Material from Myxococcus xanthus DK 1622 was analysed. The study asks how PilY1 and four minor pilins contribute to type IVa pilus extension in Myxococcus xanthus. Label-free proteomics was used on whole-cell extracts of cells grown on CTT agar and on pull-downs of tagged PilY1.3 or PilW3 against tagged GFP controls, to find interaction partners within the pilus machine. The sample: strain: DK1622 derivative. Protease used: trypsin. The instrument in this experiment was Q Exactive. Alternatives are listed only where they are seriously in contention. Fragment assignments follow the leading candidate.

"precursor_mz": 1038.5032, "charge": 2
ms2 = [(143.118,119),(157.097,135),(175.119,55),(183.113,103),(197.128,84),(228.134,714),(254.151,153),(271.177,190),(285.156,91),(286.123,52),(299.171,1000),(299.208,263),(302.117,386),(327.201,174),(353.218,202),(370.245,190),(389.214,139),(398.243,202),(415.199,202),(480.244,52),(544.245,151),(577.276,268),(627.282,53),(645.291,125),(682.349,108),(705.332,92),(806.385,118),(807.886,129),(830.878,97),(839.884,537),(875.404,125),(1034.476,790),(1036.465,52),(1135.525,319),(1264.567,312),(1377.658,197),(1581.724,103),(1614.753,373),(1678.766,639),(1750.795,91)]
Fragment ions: y3 +NQK 389.214, y5 +GM 577.276, y6 +Q 705.332, y7 +T 806.385, y9 +PM 1034.476, y10 +T 1135.525, y11 +E 1264.567, y12 +I 1377.658, y14 +GM(+15.99) 1581.724, y15 +P 1678.766, y15^2 839.884, y16^2 +A 875.404, b2 +VG 157.097, b3 +A 228.134, b4 +V 327.201, b5 +A 398.243, y15-CH4SO 1614.753, y15-CH4SO^2 807.886, y15-H2O^2 830.878, a4 299.208, a5 370.245, int(GAVA) 299.171, int(PGM(+15.99)) 302.117, int(PGM(+15.99)I) 415.199, int(PGM(+15.99)IE) 544.245, int(PGM(+15.99)IET) 645.291
Peptide call: VGAVAPGM(+15.99)IETPMTQGMNQK, almost certain, 99%
Mods: oxidation on M8 | Elemental formula: C86H146N24O29S3 | Calculated mass: 2074.9850 Da | Intensity explained: 85% | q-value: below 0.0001 | Protein's organism: Myxococcus xanthus | Precursor neutral mass: 2074.992 Da